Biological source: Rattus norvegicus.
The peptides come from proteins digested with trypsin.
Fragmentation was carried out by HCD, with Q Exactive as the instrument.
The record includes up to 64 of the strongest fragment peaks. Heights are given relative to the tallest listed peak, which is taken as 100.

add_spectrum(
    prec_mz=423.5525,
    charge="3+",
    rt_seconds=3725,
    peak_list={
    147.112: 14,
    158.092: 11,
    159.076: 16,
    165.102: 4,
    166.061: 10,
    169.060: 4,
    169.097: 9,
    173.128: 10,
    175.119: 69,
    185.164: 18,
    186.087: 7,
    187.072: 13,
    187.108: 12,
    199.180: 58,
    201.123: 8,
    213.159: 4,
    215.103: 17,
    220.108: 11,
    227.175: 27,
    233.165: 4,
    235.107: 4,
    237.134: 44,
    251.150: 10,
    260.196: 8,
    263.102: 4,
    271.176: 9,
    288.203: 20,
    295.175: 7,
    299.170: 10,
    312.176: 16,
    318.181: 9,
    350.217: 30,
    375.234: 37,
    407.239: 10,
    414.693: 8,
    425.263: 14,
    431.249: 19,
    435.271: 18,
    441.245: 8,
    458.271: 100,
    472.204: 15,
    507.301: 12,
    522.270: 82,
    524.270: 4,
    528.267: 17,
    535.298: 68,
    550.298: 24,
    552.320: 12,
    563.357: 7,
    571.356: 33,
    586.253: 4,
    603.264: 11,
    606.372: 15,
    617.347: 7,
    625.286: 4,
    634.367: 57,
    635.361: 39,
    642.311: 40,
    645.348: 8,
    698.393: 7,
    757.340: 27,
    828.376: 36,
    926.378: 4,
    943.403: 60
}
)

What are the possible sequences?
LLVDADNCLHR (very strong)

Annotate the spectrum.
175.119 -> y1; 312.176 -> y2; 425.263 -> y3; 528.267 -> y4; 642.311 -> y5; 757.340 -> y6; 828.376 -> y7; 414.693 -> y7 2+; 943.403 -> y8; 472.204 -> y8 2+; 227.175 -> b2; 158.092 -> y1-NH3; 625.286 -> y5-NH3; 926.378 -> y8-NH3; 199.180 -> a2

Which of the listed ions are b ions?
b2.

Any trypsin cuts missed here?
None present.

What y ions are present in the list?
y1, y2, y3, y4, y5, y6, y7 and y8.